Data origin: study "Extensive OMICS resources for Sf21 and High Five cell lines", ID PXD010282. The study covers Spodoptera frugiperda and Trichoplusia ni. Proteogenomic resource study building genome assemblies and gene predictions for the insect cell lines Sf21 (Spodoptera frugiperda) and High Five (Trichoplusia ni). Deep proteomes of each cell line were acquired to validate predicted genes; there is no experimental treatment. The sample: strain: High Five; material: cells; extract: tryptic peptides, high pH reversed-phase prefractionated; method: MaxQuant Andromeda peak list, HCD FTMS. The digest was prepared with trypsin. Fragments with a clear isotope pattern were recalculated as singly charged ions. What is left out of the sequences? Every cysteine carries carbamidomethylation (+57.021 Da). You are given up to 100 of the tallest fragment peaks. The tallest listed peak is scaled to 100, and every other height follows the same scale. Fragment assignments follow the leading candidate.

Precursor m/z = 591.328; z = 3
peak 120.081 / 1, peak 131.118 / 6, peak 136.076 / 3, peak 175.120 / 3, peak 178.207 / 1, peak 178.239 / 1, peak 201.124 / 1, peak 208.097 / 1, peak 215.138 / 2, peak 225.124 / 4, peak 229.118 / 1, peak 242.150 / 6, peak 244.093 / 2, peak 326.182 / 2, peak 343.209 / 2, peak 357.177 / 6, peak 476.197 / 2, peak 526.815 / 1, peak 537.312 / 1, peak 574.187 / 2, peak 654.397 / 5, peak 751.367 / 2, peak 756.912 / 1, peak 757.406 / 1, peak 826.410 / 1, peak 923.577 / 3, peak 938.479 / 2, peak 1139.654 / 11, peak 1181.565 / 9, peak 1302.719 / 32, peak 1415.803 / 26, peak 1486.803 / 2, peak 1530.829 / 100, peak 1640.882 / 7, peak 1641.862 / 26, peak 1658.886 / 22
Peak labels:
175.12	y1 +R
343.21	y3 +PA
654.40	y6 +PLT
923.58	y8 +RL
526.82	y9^2 +E
1139.65	y10 +S
1302.72	y11 +Y
1415.80	y12 +I
1530.83	y13 +D
1658.89	y14 +Q
242.15	b2 +LQ
357.18	b3 +D
326.18	y3-NH3
756.91	y13-H2O^2
757.41	y13-NH3^2
1640.88	y14-H2O
1641.86	y14-NH3
225.12	b2-NH3
201.12	int. DI-CO
215.14	int. LT
229.12	int. DI
244.09	int. QD
136.08	Y immonium
Candidates, best first:
- LQDIYSERLPLTPAR (99%)
PTMs: none
Molecular formula: C79H130N22O24
Calculated mass: 1770.9628 Da
Intensity explained: 89%
Backbone bonds with an ion: 10 of 14
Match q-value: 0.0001
Protein: EIF-2-alpha kinase activator GCN1 (LOC113504678, A0A7E5WRW0)
Position in protein: 1264-1278
Taxon: Trichoplusia ni